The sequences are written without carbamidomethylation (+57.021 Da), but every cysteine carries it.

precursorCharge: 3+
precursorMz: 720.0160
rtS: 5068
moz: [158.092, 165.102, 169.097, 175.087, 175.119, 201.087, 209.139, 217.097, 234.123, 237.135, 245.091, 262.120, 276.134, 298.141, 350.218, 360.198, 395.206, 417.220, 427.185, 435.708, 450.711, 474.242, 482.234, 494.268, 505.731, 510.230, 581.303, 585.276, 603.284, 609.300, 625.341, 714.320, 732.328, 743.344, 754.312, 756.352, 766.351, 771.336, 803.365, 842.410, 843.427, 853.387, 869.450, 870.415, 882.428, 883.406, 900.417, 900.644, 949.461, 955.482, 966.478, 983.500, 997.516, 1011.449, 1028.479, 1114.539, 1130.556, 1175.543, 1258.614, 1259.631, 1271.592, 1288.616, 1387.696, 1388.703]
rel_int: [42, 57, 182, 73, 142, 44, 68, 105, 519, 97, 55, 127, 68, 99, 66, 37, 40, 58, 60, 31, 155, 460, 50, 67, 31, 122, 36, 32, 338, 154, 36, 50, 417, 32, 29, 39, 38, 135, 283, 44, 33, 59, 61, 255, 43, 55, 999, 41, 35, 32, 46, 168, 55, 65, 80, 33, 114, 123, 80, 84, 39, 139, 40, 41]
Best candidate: NFDGTVHVIFQPAEEGGGGAR
Assignment confidence: confident, 99%
Could also be: none
Calculated mass: 2157.0239 Da
Error: +1.0 ppm
Intensity explained: 83%
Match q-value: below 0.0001
Taxon: Cupriavidus metallidurans
Precursor neutral mass: 2157.026 Da
Order not fixed by the main ion series: N1-F2, D3-H7, G18-A20
Ion assignments: 900.42: y10 | 234.12: a2 | 474.24: y6 | 732.33: y8 | 603.28: y7 | 803.37: y9 | 870.42: b8 | 169.10: int PA | 983.50: b9 | 450.71: y10 2+ | 175.12: y1 | 1288.62: y13 | 771.34: b7 | 262.12: b2 | 1175.54: y12 | 1130.56: b10 | 298.14: int PAE | 237.14: int VH | 1258.61: b11 | 1028.48: y11 | 209.14: int VH-CO | 276.13: int FQ | 350.22: int HVI | 1011.45: y11-NH3 | 427.19: int PAEE | 853.39: b8-NH3 | 417.22: y5 | 245.09: b2-NH3 | 714.32: y8-H2O | 966.48: b9-NH3 | 201.09: int AE | 842.41: a8 | 158.09: y1-NH3 | 1388.70: y14 iso1 | 395.21: int GTVH | 1387.70: y14 | 1271.59: y13-NH3 | 360.20: y4 | 585.28: y7-H2O | 743.34: a7 | 435.71: b8 2+ | 505.73: y11-H2O 2+ | 754.31: b7-NH3

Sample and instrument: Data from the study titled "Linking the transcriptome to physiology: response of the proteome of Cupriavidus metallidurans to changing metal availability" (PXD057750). Source species: Cupriavidus metallidurans CH34. Experimental condition: medium: Tris-buffered mineral salt medium with sodium gluconate. Proteins were subjected to digestion with trypsin. Acquisition details: instrument Orbitrap Exploris 480, fragmentation HCD.